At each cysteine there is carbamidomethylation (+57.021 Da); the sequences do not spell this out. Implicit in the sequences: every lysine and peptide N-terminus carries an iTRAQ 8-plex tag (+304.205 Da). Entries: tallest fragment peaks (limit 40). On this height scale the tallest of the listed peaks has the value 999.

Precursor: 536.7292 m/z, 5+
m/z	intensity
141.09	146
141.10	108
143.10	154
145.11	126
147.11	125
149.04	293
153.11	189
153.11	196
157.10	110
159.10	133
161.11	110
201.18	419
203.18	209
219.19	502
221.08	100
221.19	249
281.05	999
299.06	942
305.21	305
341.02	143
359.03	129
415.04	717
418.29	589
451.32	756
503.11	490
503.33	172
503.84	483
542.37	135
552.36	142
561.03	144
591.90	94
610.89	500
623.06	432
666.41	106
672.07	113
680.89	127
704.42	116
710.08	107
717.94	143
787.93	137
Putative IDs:
* IVGKVDVDKM[Oxidation]NTK [almost certain, 99%]
Modified residues: oxidation on M10
Formula: C90[13C]28H207N29[15N]4O33S
Precursor mass error: +0.8 ppm
Matched intensity: 36%
Precursor neutral mass: 2678.610 Da
Assigned peaks:
305.21 → tag ion
418.29 → b1+
451.32 → y1+
503.84 → b4++
552.36 → y2+
610.89 → b6++
623.06 → b9+++
666.41 → y3+
672.07 → b10+++
680.89 → y6++
704.42 → int. GKVD
710.08 → b11+++
717.94 → b8++
787.93 → y8++

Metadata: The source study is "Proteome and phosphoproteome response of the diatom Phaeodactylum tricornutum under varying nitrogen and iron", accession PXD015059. Organism of origin: Phaeodactylum tricornutum. What were the spectra measured on? LTQ Orbitrap Velos.